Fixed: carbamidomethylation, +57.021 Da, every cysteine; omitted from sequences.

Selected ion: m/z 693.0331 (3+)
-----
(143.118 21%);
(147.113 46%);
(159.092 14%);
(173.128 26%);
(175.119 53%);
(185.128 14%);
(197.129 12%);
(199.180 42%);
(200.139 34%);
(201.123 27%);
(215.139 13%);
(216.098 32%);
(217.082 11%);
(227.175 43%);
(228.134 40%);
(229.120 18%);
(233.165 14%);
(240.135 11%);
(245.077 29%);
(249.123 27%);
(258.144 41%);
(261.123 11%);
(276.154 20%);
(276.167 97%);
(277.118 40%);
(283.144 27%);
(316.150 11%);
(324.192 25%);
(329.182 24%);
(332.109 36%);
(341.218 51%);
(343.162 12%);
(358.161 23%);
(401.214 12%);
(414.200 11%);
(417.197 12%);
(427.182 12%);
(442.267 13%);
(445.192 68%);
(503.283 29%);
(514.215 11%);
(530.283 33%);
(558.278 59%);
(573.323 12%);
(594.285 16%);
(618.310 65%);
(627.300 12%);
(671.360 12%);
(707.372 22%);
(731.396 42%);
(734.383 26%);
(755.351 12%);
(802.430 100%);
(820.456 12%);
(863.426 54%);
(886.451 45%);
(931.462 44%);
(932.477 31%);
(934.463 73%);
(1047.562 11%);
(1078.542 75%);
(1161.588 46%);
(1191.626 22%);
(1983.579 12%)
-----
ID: ISEDILSQIFQALDDLEK, secure, 99%
Modifications: none
Chemical formula: C92H149N21O33
Intensity explained: 30%
Cleavages seen: 8 of 17
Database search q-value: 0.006
Species: Tepidanaerobacter acetatoxydans
Measured neutral mass: 2076.077 Da
Residues the ladder does not order: I1-S2, E3-D4, S7-Q8, F10-L16
Identified fragments:
* 147.113 = y1
* 276.154 = y2
* 1078.542 = y9
* 1191.626 = y10
* 201.123 = b2
* 445.192 = b4
* 558.278 = b5
* 671.360 = b6
* 886.451 = b8
* 258.144 = y2-18
* 427.182 = b4-18
* 173.128 = a2
* 417.197 = a4
* 530.283 = a5
* 329.182 = int. LSQ
* 332.109 = int. SED
* 358.161 = int. EDI
* 442.267 = int. ILSQ

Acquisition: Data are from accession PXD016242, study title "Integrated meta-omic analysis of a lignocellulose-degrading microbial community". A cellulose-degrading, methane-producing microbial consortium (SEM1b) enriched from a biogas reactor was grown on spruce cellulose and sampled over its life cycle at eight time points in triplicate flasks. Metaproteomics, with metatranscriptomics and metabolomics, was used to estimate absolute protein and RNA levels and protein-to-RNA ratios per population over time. Recorded for this sample: organism: SEM1b microbial consortium (Ruminiclostridium thermocellum, Coprothermobacter proteolyticus, Methanothermobacter thermautotrophicus and others); material: cells from culture; medium: spruce cellulose medium; time: 23 h. Digest: trypsin. Instrument: Q Exactive; fragmentation: HCD.